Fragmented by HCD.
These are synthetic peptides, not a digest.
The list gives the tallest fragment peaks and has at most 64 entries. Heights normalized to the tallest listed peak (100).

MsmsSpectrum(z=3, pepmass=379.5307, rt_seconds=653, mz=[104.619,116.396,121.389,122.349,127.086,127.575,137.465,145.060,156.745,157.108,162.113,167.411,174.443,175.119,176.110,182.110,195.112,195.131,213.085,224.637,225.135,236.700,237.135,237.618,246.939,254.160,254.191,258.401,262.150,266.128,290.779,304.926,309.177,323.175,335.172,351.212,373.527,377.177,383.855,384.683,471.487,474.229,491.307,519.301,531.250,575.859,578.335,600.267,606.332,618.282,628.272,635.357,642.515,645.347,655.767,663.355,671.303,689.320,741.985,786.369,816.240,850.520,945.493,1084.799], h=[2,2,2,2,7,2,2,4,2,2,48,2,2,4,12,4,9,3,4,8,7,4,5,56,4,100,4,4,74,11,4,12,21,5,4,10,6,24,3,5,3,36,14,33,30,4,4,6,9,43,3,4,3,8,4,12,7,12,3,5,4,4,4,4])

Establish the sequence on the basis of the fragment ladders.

Charge 3+ and m/z 379.5307 put the neutral mass of the precursor at 1135.570 Da.

y ladder from the C-terminus, baseline water + proton = 19.018:
y1 175.119: +156.101 = R
y2 262.150: +87.031 = S
y3 377.177: +115.027 = D
y4 474.229: +97.052 = P
y5 531.250: +57.021 = G
y6 618.282: +87.032 = S
y7 689.320: +71.038 = A
y8 786.369: +97.049 = P
How far from the last y ion to MH+? 350.21 = unidentified residues

The b series goes from the N-terminus, and its starting value is a proton (1.007):
b2 254.160: +253.153 = maybe P + R; order not shown
b3 351.212: +97.052 = P
b5 519.301: +168.089 = maybe A + P; order not shown
b6 606.332: +87.031 = S
b7 663.355: +57.023 = G

What the steps support is [gap 253.153]PPASGPDSR; they leave the rest open.

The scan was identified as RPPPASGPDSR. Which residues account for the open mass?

253.153 = RP (calculated 253.154)
Its calculated mass is 1135.573 Da, and the precursor gives 1135.570.

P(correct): 99%
Ions assigned:
ion	m/z
internal SG	145.060
y1-H2O	157.108
y1	175.119
b3(2+)	176.110
internal PP	195.112
internal PD	213.085
b4(2+)	224.637
b2-NH3	237.135
y4(2+)	237.618
b2	254.160
y2	262.150
y5(2+)	266.128
b7-H2O(2+)	323.175
b3	351.212
p-H2O(3+)	373.527
y3	377.177
y8-H2O(2+)	384.683
y4	474.229
a5	491.307
b5	519.301
y5	531.250
a6	578.335
y6-H2O	600.267
b6	606.332
y6	618.282
a7	635.357
b7-H2O	645.347
b7	663.355
y7-H2O	671.303
y7	689.320
y8	786.369